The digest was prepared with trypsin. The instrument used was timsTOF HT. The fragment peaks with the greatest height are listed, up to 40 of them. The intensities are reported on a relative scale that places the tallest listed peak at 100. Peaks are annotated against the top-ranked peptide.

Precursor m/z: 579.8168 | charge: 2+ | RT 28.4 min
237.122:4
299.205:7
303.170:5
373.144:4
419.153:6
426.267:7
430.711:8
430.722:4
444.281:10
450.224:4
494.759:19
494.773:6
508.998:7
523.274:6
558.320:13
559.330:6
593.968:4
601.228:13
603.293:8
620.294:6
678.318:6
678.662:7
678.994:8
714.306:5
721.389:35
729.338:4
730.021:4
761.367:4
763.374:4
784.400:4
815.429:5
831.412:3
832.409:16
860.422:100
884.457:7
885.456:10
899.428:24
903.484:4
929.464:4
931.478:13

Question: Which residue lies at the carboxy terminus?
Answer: That is lysine (K).

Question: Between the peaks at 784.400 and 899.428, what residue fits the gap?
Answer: gap=115.028; residue=aspartate (D); residue mass=115.027

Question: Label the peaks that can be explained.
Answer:
y(6) 763.374
y(7) 860.422
y(7)++ 430.711
y(8)++ 494.759
y(9)++ 523.274
b(3) 299.205
b(7) 784.400
b(8) 899.428
b(8)++ 450.224
internal-PDC[Carbamidomethyl]ID 601.228

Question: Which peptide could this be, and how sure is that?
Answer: LGKPDC[Carbamidomethyl]IDLK - near certain

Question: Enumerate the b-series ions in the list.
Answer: b3, b7 and b8.

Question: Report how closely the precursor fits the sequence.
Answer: The computed m/z is 579.8130; the error is therefore +6.6 ppm.